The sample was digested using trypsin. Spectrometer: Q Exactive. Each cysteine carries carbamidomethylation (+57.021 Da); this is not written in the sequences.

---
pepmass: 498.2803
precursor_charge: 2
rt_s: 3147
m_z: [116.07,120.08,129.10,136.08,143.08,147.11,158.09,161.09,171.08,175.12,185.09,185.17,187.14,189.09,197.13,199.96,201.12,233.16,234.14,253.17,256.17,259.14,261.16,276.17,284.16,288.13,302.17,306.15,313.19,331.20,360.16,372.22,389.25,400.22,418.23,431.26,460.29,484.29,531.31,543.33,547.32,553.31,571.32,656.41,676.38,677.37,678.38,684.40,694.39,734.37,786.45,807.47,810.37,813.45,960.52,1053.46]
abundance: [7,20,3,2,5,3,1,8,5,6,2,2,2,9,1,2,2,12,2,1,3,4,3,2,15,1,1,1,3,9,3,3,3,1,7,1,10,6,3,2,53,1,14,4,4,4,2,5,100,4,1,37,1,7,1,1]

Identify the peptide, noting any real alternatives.
STIFSALTR (0.99)

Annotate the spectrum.
| m/z | ion |
|---|---|
| 120.08 | F immonium |
| 158.09 | y1-NH3 |
| 161.09 | a2 |
| 171.08 | b2-H2O |
| 175.12 | y1 |
| 189.09 | b2 |
| 233.16 | internal IF-CO |
| 259.14 | y2-NH3 |
| 261.16 | internal IF |
| 276.17 | y2 |
| 284.16 | b3-H2O |
| 288.13 | internal FSA-H2O |
| 302.17 | b3 |
| 306.15 | internal FSA |
| 372.22 | y3-NH3 |
| 389.25 | y3 |
| 460.29 | y4 |
| 547.32 | y5 |
| 676.38 | y6-H2O |
| 677.37 | y6-NH3 |
| 694.39 | y6 |
| 807.47 | y7 |

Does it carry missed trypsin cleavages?
The peptide contains none.

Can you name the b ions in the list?
b2 and b3.

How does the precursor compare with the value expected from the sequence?
Computed m/z 498.2796, giving +1.3 ppm error.